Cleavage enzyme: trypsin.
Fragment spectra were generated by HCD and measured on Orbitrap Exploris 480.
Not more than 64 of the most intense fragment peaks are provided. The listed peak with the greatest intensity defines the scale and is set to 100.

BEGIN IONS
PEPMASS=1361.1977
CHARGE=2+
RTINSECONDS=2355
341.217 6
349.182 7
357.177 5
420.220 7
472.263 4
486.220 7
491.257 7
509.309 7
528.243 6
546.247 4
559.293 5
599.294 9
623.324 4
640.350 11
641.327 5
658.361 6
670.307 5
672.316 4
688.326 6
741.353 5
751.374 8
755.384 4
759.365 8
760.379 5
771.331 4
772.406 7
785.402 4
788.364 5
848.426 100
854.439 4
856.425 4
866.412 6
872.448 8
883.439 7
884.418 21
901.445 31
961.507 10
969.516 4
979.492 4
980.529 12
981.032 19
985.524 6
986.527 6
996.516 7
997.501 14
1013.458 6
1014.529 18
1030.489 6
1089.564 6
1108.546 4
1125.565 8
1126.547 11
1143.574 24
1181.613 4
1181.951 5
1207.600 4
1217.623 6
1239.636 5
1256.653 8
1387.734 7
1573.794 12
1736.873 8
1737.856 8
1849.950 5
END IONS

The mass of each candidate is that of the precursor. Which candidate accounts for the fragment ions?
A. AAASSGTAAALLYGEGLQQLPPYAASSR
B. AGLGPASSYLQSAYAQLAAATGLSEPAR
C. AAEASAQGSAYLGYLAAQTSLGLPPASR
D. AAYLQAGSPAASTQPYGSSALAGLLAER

A
How many b and y ions does each candidate match? 17 for A, 2 for B, 0 for C and 1 for D.

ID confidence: 0.99
Marked peaks:
- 848.426: y8
- 1573.794: y15
- 961.507: y9
- 872.448: b11
- 759.365: b10
- 1736.873: y16
- 751.374: y7
- 420.220: y4
- 1387.734: y13
- 491.257: y5
- 349.182: y3
- 688.326: b9
- 1089.564: y10
- 986.527: b12 isotope
- 985.524: b12
- 528.243: b7-H2O
- 1217.623: y11
- 357.177: int(GEGL)
- 1849.950: y17
- 670.307: b9-H2O
- 741.353: b10-H2O
- 854.439: b11-H2O
- 546.247: b7